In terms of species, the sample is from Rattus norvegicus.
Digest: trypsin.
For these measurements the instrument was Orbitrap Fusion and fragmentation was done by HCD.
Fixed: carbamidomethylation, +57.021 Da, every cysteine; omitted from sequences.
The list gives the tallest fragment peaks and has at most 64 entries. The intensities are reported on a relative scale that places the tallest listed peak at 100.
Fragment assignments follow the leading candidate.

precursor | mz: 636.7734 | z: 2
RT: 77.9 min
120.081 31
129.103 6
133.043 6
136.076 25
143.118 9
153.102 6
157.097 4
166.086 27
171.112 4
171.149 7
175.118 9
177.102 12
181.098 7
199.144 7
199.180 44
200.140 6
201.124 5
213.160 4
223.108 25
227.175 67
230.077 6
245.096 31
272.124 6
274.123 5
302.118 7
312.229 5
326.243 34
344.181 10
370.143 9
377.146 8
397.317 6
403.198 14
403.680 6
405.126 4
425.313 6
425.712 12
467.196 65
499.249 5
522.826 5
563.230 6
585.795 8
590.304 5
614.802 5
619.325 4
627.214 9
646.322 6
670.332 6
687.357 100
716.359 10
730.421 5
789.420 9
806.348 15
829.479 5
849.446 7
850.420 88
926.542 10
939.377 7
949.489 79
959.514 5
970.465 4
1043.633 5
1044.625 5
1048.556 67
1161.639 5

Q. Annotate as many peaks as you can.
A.
y1: 166.086
y2: 223.108
y3: 370.143
y4: 467.196
b2: 157.097
b5: 499.249
b6: 646.322
b7: 806.348
y4-64: 403.198
y5-64: 563.230
a2: 129.103
Imm-F: 120.081
Imm-C(cam): 133.043

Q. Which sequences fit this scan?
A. VGINDFCPM[Oxidation]GF (90%); else VGINDFCP[Oxidation]MGF (5%)